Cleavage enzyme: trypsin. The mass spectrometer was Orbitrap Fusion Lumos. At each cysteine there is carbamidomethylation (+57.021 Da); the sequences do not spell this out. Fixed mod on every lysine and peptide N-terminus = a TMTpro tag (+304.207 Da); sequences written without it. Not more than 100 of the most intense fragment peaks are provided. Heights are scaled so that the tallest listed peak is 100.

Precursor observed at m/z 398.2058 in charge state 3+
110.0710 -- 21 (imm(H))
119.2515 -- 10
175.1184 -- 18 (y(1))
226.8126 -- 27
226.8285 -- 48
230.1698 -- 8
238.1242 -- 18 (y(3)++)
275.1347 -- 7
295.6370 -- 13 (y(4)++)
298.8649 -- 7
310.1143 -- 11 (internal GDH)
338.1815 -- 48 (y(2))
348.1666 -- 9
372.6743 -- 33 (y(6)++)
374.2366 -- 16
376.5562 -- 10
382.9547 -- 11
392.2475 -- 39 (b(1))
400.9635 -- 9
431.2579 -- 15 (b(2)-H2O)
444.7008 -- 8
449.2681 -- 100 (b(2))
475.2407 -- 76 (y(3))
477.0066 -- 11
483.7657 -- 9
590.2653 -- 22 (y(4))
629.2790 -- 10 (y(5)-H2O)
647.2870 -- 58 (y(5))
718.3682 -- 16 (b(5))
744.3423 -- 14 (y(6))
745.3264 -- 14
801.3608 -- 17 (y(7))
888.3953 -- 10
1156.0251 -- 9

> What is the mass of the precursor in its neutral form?
1191.596 Da, found by subtracting 1.00728 from the m/z and multiplying the difference by 3.

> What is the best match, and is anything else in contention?
SGPGDHYR
Conf.: almost certain, 99%

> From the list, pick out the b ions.
b1, b2 and b5.